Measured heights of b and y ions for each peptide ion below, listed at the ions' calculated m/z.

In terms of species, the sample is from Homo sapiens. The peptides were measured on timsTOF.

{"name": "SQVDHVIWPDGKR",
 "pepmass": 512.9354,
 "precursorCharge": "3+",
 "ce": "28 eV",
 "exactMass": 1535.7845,
 "msms": [[286.661, 41, "y5^2+"], [360.235, 53, "y3"], [379.701, 46, "y6^2+"], [436.243, 65, "y7^2+"], [475.262, 22, "y4"], [483.246, 50, "b8^2+"], [554.307, 45, "y9^2+"], [567.252, 29, "b5"], [572.315, 74, "y5"], [589.285, 37, "b10^2+"], [611.820, 42, "y10^2+"], [661.354, 41, "y11^2+"], [666.321, 32, "b6"], [681.844, 24, "b12^2+"], [758.394, 100, "y6"], [779.405, 32, "b7"], [871.478, 50, "y7"], [965.484, 24, "b8"], [970.547, 22, "y8"]]}

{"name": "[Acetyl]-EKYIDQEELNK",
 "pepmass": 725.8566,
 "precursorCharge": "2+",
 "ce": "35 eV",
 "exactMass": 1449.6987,
 "msms": [[300.155, 63, "b2"], [374.240, 100, "y3"], [463.219, 63, "b3"], [503.282, 73, "y4"], [576.303, 75, "b4"], [632.325, 91, "y5"], [691.330, 87, "b5"], [760.384, 56, "y6"], [819.388, 47, "b6"], [875.411, 80, "y7"], [948.431, 47, "b7"], [988.495, 51, "y8"], [1077.474, 82, "b8"], [1151.558, 63, "y9"], [1190.558, 56, "b9"]]}

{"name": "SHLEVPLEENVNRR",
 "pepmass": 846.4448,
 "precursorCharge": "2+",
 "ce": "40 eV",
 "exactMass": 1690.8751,
 "msms": [[445.263, 54, "y3"], [467.225, 94, "b4"], [566.293, 94, "b5"], [658.374, 67, "y5"], [787.417, 100, "y6"], [1034.515, 72, "b9"], [1126.596, 83, "y9"], [1354.707, 46, "y11"]]}

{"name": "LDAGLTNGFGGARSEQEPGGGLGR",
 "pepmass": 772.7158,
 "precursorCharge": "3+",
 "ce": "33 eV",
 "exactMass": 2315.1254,
 "msms": [[300.155, 75, "b3"], [459.267, 39, "y5"], [470.261, 28, "b5"], [516.289, 39, "y6"], [543.762, 55, "y11^2+"], [571.309, 36, "b6"], [657.331, 25, "y13^2+"], [685.352, 65, "b7"], [787.882, 78, "b16^2+"], [787.887, 51, "y16^2+"], [816.398, 32, "y17^2+"], [852.403, 32, "b17^2+"], [870.443, 75, "y9"], [900.929, 97, "b18^2+"], [923.943, 42, "y19^2+"], [929.440, 100, "b19^2+"], [946.463, 37, "b10"], [986.461, 52, "b21^2+"], [1044.515, 31, "y22^2+"], [1102.028, 45, "y23^2+"]]}

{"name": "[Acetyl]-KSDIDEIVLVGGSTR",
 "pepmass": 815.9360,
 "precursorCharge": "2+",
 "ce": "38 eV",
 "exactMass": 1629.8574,
 "msms": [[373.172, 100, "b3"], [420.220, 26, "y4"], [477.242, 73, "y5"], [486.256, 94, "b4"], [576.310, 38, "y6"], [601.283, 26, "b5"], [689.394, 17, "y7"], [730.325, 30, "b6"], [788.462, 38, "y8"], [843.409, 24, "b7"], [901.547, 37, "y9"], [942.478, 64, "b8"], [1030.589, 34, "y10"], [1055.562, 34, "b9"], [1145.616, 35, "y11"], [1154.630, 45, "b10"], [1258.700, 20, "y12"], [1373.727, 26, "y13"], [1460.759, 24, "y14"]]}

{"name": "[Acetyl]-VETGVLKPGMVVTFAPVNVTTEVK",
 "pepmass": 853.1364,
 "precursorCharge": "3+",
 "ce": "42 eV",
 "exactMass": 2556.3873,
 "msms": [[271.129, 22, "b2"], [429.198, 45, "b4"], [493.779, 65, "y9^2+"], [527.784, 46, "b10^2+"], [528.266, 32, "b5"], [529.298, 56, "y10^2+"], [577.318, 23, "b11^2+"], [577.319, 49, "y5"], [626.852, 51, "b12^2+"], [641.350, 25, "b6"], [676.388, 26, "y6"], [677.376, 15, "b13^2+"], [769.445, 41, "b7"], [790.430, 55, "y7"], [889.499, 24, "y8"], [894.982, 29, "y17^2+"], [986.552, 100, "y9"], [1015.571, 11, "y19^2+"], [1054.560, 26, "b10"], [1057.589, 26, "y10"], [1065.106, 47, "y20^2+"], [1144.140, 72, "y22^2+"], [1153.629, 26, "b11"], [1204.657, 19, "y11"], [1208.661, 41, "y23^2+"], [1252.697, 13, "b12"], [1305.705, 21, "y12"], [1353.745, 24, "b13"], [1404.773, 30, "y13"]]}

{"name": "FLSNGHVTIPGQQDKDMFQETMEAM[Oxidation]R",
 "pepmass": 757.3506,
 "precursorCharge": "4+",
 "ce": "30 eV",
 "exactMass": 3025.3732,
 "msms": [[261.160, 56, "b2"], [377.665, 100, "y6^2+"], [393.191, 24, "y3"], [485.261, 44, "b9^2+"], [506.215, 47, "y8^2+"], [522.234, 35, "y4"], [533.788, 78, "b10^2+"], [562.298, 44, "b11^2+"], [653.275, 45, "y5"], [656.315, 48, "b6"], [754.322, 29, "y6"], [856.431, 31, "b8"], [883.365, 29, "y7"], [888.373, 41, "y14^2+"], [934.952, 40, "b17^2+"], [969.515, 23, "b9"], [980.914, 25, "y16^2+"], [1008.486, 46, "b18^2+"], [1011.423, 15, "y8"], [1029.440, 36, "y17^2+"], [1072.515, 26, "b19^2+"], [1123.589, 30, "b11"], [1137.036, 24, "b20^2+"], [1158.492, 53, "y9"]]}

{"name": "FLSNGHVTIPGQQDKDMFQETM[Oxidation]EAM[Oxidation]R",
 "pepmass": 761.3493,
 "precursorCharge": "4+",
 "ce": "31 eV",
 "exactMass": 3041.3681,
 "msms": [[261.160, 28, "b2"], [335.138, 46, "y5^2+"], [385.662, 14, "y6^2+"], [393.191, 31, "y3"], [514.213, 27, "y8^2+"], [519.256, 23, "b5"], [522.234, 60, "y4"], [562.298, 48, "b11^2+"], [587.747, 37, "y9^2+"], [656.315, 27, "b6"], [669.269, 15, "y5"], [755.383, 46, "b7"], [770.317, 44, "y6"], [774.828, 40, "y12^2+"], [832.342, 45, "y13^2+"], [856.431, 31, "b8"], [869.431, 86, "b16^2+"], [896.371, 40, "y14^2+"], [899.360, 31, "y7"], [934.952, 63, "b17^2+"], [960.400, 31, "y15^2+"], [969.515, 38, "b9"], [988.911, 50, "y16^2+"], [1008.486, 100, "b18^2+"], [1027.418, 41, "y8"], [1037.437, 65, "y17^2+"], [1072.515, 42, "b19^2+"], [1093.979, 43, "y18^2+"], [1137.036, 44, "b20^2+"], [1144.503, 55, "y19^2+"], [1187.560, 20, "b21^2+"], [1251.648, 18, "b12"]]}

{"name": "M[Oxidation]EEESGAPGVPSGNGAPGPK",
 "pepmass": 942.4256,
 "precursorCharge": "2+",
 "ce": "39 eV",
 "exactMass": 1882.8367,
 "msms": [[301.187, 72, "y3"], [398.240, 49, "y4"], [406.128, 51, "b3"], [535.170, 64, "b4"], [622.202, 53, "b5"], [640.341, 22, "y7"], [679.224, 31, "b6"], [697.363, 35, "y8"], [750.261, 29, "b7"], [847.314, 31, "b8"], [881.448, 41, "y10"], [904.335, 37, "b9"], [980.516, 27, "y11"], [1003.404, 100, "b10"], [1100.456, 15, "b11"], [1134.590, 43, "y13"], [1187.489, 35, "b12"], [1205.627, 39, "y14"], [1262.649, 32, "y15"], [1349.681, 43, "y16"], [1486.611, 35, "b16"]]}

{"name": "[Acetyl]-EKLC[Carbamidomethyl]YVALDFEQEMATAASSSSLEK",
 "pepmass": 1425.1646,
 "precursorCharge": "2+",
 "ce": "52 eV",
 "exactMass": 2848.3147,
 "msms": [[389.239, 84, "y3"], [563.304, 33, "y5"], [650.336, 70, "y6"], [736.333, 37, "b5"], [737.368, 60, "y7"], [835.402, 62, "b6"], [879.442, 59, "y9"], [906.439, 33, "b7"], [1019.523, 40, "b8"], [1051.527, 100, "y11"], [1134.550, 40, "b9"], [1182.567, 48, "y12"]]}

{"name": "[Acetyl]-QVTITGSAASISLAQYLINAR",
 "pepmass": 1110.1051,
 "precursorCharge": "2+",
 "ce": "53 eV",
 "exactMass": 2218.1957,
 "msms": [[270.145, 92, "b2"], [360.199, 91, "y3"], [371.193, 55, "b3"], [484.277, 81, "b4"], [585.324, 91, "b5"], [586.367, 74, "y5"], [877.489, 55, "y7"], [948.526, 57, "y8"], [1061.610, 45, "y9"], [1148.642, 35, "y10"], [1419.795, 100, "y13"], [1490.833, 53, "y14"], [1577.865, 31, "y15"], [1634.886, 77, "y16"]]}

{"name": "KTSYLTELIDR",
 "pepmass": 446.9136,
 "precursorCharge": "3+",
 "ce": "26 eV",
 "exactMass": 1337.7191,
 "msms": [[403.230, 78, "y3"], [480.245, 55, "b4"], [516.314, 95, "y4"], [645.357, 100, "y5"], [694.377, 44, "b6"], [746.404, 63, "y6"], [823.420, 50, "b7"]]}

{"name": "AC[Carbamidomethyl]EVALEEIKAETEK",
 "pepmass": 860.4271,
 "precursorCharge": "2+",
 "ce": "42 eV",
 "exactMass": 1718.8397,
 "msms": [[232.075, 49, "b2"], [361.118, 79, "b3"], [377.203, 40, "y3"], [460.186, 79, "b4"], [506.246, 53, "y4"], [531.223, 32, "b5"], [577.283, 34, "y5"], [644.307, 31, "b6"], [705.378, 33, "y6"], [773.350, 46, "b7"], [818.462, 21, "y7"], [902.392, 69, "b8"], [947.504, 38, "y8"], [1015.477, 100, "b9"], [1076.547, 51, "y9"], [1189.631, 37, "y10"], [1260.668, 24, "y11"], [1488.779, 29, "y13"]]}